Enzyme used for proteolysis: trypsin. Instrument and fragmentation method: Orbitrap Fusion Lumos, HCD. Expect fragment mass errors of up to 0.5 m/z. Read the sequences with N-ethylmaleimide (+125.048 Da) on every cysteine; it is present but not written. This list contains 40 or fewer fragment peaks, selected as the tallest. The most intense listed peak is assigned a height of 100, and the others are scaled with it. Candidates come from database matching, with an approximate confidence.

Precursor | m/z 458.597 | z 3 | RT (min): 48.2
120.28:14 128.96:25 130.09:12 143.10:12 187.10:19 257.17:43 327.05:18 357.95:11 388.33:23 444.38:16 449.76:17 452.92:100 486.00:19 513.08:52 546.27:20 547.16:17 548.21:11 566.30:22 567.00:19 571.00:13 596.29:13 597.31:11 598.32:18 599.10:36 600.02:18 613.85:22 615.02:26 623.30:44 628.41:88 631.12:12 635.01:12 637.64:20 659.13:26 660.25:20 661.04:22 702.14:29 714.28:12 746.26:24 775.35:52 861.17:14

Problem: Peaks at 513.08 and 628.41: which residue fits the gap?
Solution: Observed 115.33, residue mass 115.03, matched to aspartate (D).

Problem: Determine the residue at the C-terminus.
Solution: Lysine, K.

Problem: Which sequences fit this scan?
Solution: KIDELFDLRPK
Conf.: 99%

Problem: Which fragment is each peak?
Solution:
y5: 628.41
y4: 513.08
y6: 775.35
y10^2: 623.30
y4^2: 257.17
b5: 599.10
y1-H2O: 128.96
b6: 746.26
y6^2: 388.33
b4: 486.00
y9^2: 567.00
b5 M+1: 600.02
b7: 861.17